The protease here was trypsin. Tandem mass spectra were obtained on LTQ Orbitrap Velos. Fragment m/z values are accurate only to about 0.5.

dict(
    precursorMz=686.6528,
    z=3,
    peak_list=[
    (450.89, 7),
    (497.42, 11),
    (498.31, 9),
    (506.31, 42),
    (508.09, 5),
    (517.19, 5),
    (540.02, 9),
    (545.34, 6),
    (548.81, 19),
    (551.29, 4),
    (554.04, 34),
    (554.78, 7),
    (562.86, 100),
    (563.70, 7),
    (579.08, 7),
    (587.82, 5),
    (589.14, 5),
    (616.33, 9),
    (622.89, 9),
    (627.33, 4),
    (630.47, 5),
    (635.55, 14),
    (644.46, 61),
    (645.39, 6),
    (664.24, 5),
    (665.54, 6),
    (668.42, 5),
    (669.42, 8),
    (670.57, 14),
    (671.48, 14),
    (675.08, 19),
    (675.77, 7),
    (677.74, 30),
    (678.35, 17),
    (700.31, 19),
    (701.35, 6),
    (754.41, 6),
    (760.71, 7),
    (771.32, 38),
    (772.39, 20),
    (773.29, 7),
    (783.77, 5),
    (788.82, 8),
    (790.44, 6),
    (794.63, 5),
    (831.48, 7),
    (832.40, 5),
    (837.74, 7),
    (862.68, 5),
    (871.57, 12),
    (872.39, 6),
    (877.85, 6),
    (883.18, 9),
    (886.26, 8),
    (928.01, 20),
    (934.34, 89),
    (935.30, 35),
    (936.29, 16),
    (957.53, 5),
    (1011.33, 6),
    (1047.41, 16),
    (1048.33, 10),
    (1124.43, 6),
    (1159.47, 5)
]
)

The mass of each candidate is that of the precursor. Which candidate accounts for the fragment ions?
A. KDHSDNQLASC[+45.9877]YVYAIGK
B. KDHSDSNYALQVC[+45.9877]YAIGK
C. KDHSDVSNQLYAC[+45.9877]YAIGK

The answer is C.

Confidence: 0.99
Fragment assignments: 497.42 b9-H2O^2 or b13-H2O^3, 506.31 b9^2, 551.29 y5, 562.86 b10^2, 644.46 b11^2, 664.24 b6-H2O, 700.31 y6, 701.35 y6 13C, 771.32 y7, 772.39 y7 13C, 871.57 b15^2, 883.18 b8, 928.01 b16^2, 934.34 y8, 935.30 y8 13C, 1011.33 b9, 1047.41 y9, 1048.33 y9 13C, 1124.43 b10